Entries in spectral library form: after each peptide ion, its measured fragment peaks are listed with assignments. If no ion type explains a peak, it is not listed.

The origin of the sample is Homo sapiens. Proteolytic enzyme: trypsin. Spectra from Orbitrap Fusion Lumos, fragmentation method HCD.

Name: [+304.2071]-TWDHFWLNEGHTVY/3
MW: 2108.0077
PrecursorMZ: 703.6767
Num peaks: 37
110.0715 90 imm(H)
120.0810 12 imm(F)
159.0918 7 imm(W)
167.0928 5 int GH-CO
173.1286 15 int TV-CO
182.0812 4 y1
195.0877 5 int GH
201.1233 4 int TV
221.1034 4 int HT-H2O
239.1139 4 int HT
278.1249 5 int GHT-H2O
296.1354 4 int GHT
301.1143 4 int NEG
334.1553 4 int FW
406.2626 7 b1
413.7123 5 b4-H2O++
422.7177 87 b4++
496.2520 40 b5++
501.2457 5 y4-H2O
561.2788 5 int FWLN
589.2914 25 b6++
592.3421 5 b2
645.8337 19 b7++
707.3686 100 b3
767.3762 10 b9++
787.3763 5 b10-NH3++
795.8867 35 b10++
816.4320 5 a4
819.3625 4 y7
844.4272 23 b4
914.4353 4 y8-H2O
932.4463 4 y8
963.5001 4 a5
991.4949 9 b5
1100.5149 7 y9-H2O
1118.5251 5 y9
1290.6564 4 b7
Probability correct: 99%

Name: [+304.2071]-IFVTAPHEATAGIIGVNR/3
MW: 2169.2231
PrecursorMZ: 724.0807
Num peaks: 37
110.0714 65 imm(H)
120.0808 21 imm(F)
175.1189 23 y1
207.1238 39 int PH-CO
235.1188 62 int PH
305.2143 16 cleaved tag
364.1617 20 int PHE
418.2986 54 b1
435.1983 12 int APHE
445.2518 17 y4
535.8196 34 b7++
558.3352 18 y5
565.3674 54 b2
600.3410 47 b8++
619.3353 12 y12++
619.8372 18 y12++ isotope
635.8595 22 b9++
664.4357 43 b3
667.8622 17 y13++
668.3638 18 y13++ isotope
677.3783 15 b10-H2O++
677.8796 18 b10-H2O++ isotope
728.4410 48 y7
747.4727 30 b4-H2O
750.4130 15 b12++
750.9141 19 b12++ isotope
765.4833 46 b4
799.4780 46 y8
818.5090 34 b5-H2O
836.5204 95 b5
900.5255 74 y9
971.5622 100 y10
1082.5972 12 y11-H2O
1100.6045 90 y11
1237.6635 30 y12
1334.7162 52 y13
1335.7189 54 y13 isotope
Probability correct: 99%

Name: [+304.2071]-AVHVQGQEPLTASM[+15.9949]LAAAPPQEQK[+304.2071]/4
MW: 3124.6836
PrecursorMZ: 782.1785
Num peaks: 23
451.3200 16 y1
467.2706 16 y5++
507.2837 7 y6-NH3++
512.7975 8 b7++
515.7967 100 y6++
577.3181 35 b8++
682.3871 31 b10++
723.9062 28 b11-H2O++
732.9128 8 b11++
759.4240 19 b12-H2O++
768.4288 13 b12++
802.9402 24 b13-H2O++
811.9456 15 b13++
876.4589 16 b14-H2O++
885.4633 11 b14++
885.9649 14 b14++ isotope
929.5026 10 y15-H2O++
933.5317 17 y5
977.5250 7 b16++
1030.5857 65 y6
1101.6206 7 y7
1153.6292 13 b8
1172.6613 6 y8
Probability correct: 99%

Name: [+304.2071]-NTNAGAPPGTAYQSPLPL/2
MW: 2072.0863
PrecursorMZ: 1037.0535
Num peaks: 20
229.1547 100 y2
305.2147 11 cleaved tag
353.1824 4 int PPGT
419.2580 7 b1
424.2193 7 int PPGTA
587.2819 7 int PPGTAY
634.3491 6 b3
705.3853 12 b4
762.4067 24 b5
805.4487 20 a6
816.4210 6 b6-NH3
833.4440 96 b6
930.4964 5 b7
1185.6179 4 b10
1186.6166 5 b10 isotope
1240.6556 10 y12
1256.6531 5 b11
1419.7157 4 b12
1420.7205 4 b12 isotope
1844.9464 5 b16
Probability correct: 99%